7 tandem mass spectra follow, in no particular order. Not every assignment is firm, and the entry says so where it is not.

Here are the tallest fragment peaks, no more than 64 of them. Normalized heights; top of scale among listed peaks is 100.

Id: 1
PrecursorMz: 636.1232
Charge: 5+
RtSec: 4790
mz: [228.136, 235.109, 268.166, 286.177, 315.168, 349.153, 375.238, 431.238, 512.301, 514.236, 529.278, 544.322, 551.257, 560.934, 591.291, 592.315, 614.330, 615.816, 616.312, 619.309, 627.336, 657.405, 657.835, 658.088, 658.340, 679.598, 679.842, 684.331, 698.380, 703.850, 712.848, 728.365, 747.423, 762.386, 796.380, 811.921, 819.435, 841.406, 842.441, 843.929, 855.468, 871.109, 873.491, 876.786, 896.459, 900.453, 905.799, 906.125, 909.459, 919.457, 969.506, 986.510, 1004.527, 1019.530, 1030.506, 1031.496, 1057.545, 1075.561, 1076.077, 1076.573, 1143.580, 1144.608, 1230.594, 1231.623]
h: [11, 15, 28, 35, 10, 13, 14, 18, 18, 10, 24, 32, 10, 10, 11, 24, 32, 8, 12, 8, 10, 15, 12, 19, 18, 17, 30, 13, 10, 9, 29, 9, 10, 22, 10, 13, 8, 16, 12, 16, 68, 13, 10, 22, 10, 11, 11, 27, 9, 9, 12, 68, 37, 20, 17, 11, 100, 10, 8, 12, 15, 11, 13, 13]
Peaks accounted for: b2+ at 235.109, int SNI at 315.168, b3+ at 349.153, y3+ at 375.238, y4+ at 512.301, int PENHI at 591.291, y10++ at 615.816, y10++ M+1 at 616.312, y11++ at 684.331, y5+ at 698.380, y12-H2O++ at 703.850, y12++ at 712.848, y13++ at 762.386, y14++ at 811.921, y23+++ at 876.786, b17-H2O++ at 896.459, y24+++ at 905.799, y16++ at 919.457, y18++ at 1019.530, y8+ at 1030.506, y19++ at 1076.077, y19++ M+1 at 1076.573, y9+ at 1143.580, y20++ at 1144.608, y10+ at 1230.594, b23-NH3++ at 1231.623
Likeliest peptide: FSNISPENHISLTNVVGHSLGC(pam)TWHSLR - 70%

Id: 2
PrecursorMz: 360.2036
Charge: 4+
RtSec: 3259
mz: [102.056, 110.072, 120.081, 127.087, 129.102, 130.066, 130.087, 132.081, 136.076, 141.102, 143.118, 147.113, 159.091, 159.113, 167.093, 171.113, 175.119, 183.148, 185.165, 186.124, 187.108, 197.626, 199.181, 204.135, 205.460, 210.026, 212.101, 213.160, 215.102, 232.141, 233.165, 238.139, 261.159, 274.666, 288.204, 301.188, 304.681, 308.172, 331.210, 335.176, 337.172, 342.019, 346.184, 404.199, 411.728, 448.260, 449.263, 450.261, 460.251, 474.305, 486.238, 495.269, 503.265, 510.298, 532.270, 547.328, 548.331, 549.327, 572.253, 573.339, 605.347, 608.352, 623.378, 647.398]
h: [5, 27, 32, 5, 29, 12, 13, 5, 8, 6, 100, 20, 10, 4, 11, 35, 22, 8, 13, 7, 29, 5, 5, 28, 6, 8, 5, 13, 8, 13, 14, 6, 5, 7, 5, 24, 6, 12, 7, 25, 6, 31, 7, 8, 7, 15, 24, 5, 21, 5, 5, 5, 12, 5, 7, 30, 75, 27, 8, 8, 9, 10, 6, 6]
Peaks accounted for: imm H at 110.072, b2-H2O++ at 120.081, y1-H2O+ at 129.102, y1-NH3+ at 130.087, y1+ at 147.113, y2-H2O+ at 186.124, y2-NH3+ at 187.108, y2+ at 204.135, y3+ at 301.188, y5++ at 304.681, b3+ at 404.199, y7++ at 411.728, b4-NH3+ at 486.238, y4+ at 495.269, b4+ at 503.265, y5+ at 608.352
Likeliest peptide: KQM(ox)VIDVLH(cam)PGK - 90%
Elemental formula: C63H108N18O18S
Monoisotopic mass: 1436.7810 Da
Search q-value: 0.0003
From protein: Small ribosomal subunit protein eS24 (RPS24, P62847)
Protein positions: 21-32

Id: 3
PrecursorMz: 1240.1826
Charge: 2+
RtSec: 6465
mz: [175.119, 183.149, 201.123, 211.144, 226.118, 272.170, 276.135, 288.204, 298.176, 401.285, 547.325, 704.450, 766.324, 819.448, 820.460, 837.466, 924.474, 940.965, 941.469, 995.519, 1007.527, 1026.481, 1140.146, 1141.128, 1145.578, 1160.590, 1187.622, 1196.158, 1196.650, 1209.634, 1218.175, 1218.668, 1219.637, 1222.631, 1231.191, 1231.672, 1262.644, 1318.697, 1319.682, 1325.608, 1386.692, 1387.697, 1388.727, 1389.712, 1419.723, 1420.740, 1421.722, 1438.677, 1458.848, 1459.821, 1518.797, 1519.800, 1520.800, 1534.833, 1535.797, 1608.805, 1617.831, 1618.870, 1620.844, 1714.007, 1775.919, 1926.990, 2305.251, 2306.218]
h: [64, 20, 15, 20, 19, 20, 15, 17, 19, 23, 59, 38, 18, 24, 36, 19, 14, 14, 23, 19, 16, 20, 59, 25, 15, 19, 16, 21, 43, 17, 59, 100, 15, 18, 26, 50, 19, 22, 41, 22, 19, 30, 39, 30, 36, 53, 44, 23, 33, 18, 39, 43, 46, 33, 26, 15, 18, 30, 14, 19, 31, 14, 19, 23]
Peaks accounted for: y1+ at 175.119, y2+ at 288.204, int PVT at 298.176, y3+ at 401.285, y6+ at 704.450, b7+ at 766.324, b9+ at 1026.481, y20++ at 1140.146, y21-NH3++ at 1196.158, y21-NH3++ M+1 at 1196.650, p-H2O++ at 1231.191, p-NH3++ at 1231.672, y15+ at 1714.007, b16+ at 1775.919, b21+ at 2305.251
Likeliest peptide: AELATEEFLPVTPILEGFVILR with a sodium ion in place of a proton (+21.982 Da) (unlocalised) - 40%

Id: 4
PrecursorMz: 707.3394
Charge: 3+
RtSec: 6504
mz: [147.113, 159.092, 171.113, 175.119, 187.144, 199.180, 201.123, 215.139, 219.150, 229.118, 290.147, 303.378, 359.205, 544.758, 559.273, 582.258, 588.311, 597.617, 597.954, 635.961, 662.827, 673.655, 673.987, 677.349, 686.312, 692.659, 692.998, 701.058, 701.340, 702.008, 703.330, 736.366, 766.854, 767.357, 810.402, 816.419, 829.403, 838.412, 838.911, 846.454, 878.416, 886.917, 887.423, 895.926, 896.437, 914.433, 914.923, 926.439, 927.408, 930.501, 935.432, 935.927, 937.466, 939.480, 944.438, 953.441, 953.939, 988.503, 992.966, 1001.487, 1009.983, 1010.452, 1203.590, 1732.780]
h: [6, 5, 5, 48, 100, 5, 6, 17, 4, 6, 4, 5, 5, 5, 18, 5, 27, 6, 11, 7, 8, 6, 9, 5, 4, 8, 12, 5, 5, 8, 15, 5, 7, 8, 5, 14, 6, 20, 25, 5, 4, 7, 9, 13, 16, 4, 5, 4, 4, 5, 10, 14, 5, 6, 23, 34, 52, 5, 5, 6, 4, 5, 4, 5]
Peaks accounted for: -
Likeliest peptide: not identified

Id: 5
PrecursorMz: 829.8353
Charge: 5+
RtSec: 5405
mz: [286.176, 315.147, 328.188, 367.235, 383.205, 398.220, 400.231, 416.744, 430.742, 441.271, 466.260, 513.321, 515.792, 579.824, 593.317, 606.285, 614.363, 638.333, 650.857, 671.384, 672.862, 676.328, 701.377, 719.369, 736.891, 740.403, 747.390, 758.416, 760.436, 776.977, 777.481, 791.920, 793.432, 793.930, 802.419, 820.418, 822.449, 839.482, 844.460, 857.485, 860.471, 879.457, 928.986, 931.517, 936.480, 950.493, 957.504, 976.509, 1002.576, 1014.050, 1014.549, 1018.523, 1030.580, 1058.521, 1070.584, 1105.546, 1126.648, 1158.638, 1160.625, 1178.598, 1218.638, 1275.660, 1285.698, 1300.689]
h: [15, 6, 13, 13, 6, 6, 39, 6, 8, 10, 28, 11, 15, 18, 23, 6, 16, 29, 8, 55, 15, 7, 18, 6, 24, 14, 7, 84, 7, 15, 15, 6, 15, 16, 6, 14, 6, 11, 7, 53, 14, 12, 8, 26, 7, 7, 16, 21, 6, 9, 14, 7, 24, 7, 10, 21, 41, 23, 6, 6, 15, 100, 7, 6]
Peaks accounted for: -
Likeliest peptide: no peptide assigned

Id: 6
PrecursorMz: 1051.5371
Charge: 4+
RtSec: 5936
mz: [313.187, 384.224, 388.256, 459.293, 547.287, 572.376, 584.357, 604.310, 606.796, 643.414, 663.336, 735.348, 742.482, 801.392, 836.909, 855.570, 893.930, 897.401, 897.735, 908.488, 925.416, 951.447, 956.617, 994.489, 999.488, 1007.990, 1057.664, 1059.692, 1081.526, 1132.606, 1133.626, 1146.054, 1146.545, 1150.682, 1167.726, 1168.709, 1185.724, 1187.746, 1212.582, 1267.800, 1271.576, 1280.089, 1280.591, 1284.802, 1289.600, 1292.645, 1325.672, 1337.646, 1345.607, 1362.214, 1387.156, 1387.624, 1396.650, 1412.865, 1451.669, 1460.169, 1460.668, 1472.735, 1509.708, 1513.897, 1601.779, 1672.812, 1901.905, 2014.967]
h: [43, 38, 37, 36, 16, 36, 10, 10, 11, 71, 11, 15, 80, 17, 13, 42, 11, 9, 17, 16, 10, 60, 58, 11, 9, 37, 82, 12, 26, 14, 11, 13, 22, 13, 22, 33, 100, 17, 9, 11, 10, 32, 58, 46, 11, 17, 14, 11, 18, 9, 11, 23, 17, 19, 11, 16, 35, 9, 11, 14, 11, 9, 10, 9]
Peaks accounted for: b3+ at 313.187, b4+ at 384.224, y4+ at 388.256, y5+ at 459.293, b5+ at 547.287, y6+ at 572.376, y12-H2O++ at 584.357, b6+ at 604.310, b11++ at 606.796, y7+ at 643.414, b12++ at 663.336, b7+ at 735.348, y8+ at 742.482, b14++ at 801.392, b15++ at 836.909, y9+ at 855.570, b16++ at 893.930, b24+++ at 897.401, b24+++ M+1 at 897.735, b17++ at 951.447, y10+ at 956.617, b18-NH3++ at 999.488, b18++ at 1007.990, y11+ at 1057.664, b19++ at 1081.526, b20++ at 1146.054, y12-NH3+ at 1168.709, y12+ at 1185.724, b11+ at 1212.582, b23-NH3++ at 1271.576, b23++ at 1280.089, b23++ M+1 at 1280.591, y13+ at 1284.802, y25-H2O++ at 1292.645, b12+ at 1325.672, b24++ at 1345.607, b25-NH3++ at 1387.624, y14+ at 1412.865, b26++ at 1460.169, b26++ M+1 at 1460.668, b13+ at 1472.735, b27++ at 1509.708, y15+ at 1513.897, b14+ at 1601.779, b15+ at 1672.812, b17+ at 1901.905, b18+ at 2014.967
Likeliest peptide: AIQAYGMKPHDIFEANDLFEN(-nh3)GNMTQVQTTLVALAGLAK - 35%; alternatively AIQAYGMKPHDIFEANDLFENGN(-nh3)MTQVQTTLVALAGLAK - 35%
The peaks do not settle the modification site.

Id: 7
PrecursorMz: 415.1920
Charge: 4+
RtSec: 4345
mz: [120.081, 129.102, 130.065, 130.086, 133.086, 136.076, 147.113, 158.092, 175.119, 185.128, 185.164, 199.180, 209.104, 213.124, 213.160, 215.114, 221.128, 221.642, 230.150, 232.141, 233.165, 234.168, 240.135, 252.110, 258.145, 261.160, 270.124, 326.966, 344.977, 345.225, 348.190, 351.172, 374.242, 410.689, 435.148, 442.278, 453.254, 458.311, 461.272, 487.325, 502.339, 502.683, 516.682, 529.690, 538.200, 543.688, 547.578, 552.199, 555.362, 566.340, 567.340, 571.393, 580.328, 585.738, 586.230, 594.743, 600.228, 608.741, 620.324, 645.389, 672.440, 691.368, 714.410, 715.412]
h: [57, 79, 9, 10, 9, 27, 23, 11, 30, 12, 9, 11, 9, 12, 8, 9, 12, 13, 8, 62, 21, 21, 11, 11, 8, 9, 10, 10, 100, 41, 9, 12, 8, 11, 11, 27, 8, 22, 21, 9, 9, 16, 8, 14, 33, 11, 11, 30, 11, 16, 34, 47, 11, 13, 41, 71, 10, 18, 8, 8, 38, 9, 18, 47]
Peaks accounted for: imm Y at 136.076, y1-NH3+ at 158.092, y1+ at 175.119, y2-NH3+ at 215.114, y4++ at 221.642, y2+ at 232.141, y3+ at 345.225, int YAL at 348.190, p-H2O++++ at 410.689, b6++ at 435.148, y4+ at 442.278, b7++ at 516.682, b8-NH3++ at 543.688, b8++ at 552.199, y5+ at 555.362, b9-NH3++ at 600.228, b9++ at 608.741
Likeliest peptide: QWYESHYALPLGR with a calcium ion in place of two protons (+37.947 Da); the site is not settled - 90%
From protein: Small ribosomal subunit protein eS8 (RPS8, P62241)
Protein positions: 111-123

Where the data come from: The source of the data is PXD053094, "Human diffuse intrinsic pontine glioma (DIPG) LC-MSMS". The analysed material came from Homo sapiens. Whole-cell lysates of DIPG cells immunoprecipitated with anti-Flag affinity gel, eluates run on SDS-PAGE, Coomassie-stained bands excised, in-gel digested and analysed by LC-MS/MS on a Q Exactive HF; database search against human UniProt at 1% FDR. Conditions of this sample: material: anti-Flag immunoprecipitate from whole-cell lysate; extract: Flag affinity pull-down, SDS-PAGE gel bands. The proteins underwent trypsin digestion. Run on Q Exactive HF, fragmented with HCD.